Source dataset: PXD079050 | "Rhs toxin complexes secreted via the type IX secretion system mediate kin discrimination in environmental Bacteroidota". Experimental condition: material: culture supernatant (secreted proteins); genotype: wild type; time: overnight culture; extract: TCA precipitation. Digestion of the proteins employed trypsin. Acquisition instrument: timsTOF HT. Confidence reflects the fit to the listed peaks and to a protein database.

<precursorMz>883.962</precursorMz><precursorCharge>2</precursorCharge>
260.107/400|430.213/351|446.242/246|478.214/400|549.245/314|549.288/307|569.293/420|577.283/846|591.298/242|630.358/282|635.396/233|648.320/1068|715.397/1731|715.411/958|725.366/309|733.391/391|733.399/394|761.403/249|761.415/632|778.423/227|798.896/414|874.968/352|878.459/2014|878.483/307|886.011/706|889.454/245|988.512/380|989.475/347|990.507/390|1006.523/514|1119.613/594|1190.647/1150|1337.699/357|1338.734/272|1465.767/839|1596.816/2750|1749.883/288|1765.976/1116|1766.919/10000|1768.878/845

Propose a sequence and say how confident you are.
AVMQFAIQYPEKVDK
Conf.: firm
Other possibilities: -

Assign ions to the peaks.
mz,ion
260.107,int MQ
430.213,b4
478.214,int MQFA
549.288,a5
569.293,int PEKVD
577.283,b5
648.320,b6
715.397,y6
733.391,y12^2+
761.403,b7
874.968,precursor-H2O^2+
878.459,y7
889.454,b8
988.512,y8-H2O
1006.523,y8
1119.613,y9
1190.647,y10
1337.699,y11
1465.767,y12
1596.816,y13
1766.919,precursor

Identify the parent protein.
Alpha/beta fold hydrolase (D1632_07800, A0A3M7L9U5), residues 93 to 107; the same sequence is also encoded elsewhere (other genes: 1).

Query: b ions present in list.
b4, b5, b6, b7 and b8.

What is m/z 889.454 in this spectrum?
That peak, m/z 889.454, is b8: the first 8 residues (AVMQFAIQ), charge 1+.

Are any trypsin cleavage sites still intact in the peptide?
1 (after K12).